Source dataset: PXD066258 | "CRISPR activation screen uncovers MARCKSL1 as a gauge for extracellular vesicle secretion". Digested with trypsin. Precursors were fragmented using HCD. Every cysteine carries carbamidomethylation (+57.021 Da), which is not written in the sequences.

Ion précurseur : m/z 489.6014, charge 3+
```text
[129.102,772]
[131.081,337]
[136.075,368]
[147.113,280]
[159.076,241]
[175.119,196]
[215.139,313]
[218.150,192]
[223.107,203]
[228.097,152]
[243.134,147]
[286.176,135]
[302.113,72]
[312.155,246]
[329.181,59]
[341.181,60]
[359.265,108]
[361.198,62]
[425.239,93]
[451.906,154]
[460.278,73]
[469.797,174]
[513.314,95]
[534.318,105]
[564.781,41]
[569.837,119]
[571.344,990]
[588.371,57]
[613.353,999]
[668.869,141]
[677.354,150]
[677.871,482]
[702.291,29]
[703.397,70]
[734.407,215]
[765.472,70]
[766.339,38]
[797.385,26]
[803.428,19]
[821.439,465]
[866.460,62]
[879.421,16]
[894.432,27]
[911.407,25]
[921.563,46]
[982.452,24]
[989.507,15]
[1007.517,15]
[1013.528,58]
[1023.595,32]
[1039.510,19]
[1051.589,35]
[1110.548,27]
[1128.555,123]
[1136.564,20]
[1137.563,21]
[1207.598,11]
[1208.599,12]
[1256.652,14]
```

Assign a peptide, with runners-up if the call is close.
{"LPKDFYDKIEAK": "99%"}

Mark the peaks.
- 129.102: y1-H2O+
- 136.075: imm. Y
- 147.113: y1+
- 218.150: y2+
- 286.176: y5-NH3++
- 329.181: y3-H2O+
- 341.181: int. PKD
- 451.906: y11+++
- 460.278: y4+
- 564.781: y9++
- 571.344: y5-NH3+
- 588.371: y5+
- 677.354: y11++
- 703.397: y6+
- 766.339: int. PKDFYD
- 866.460: y7+
- 879.421: b7+
- 989.507: b8-H2O+
- 1007.517: b8+
- 1013.528: y8+
- 1110.548: y9-H2O+
- 1128.555: y9+
- 1256.652: y10+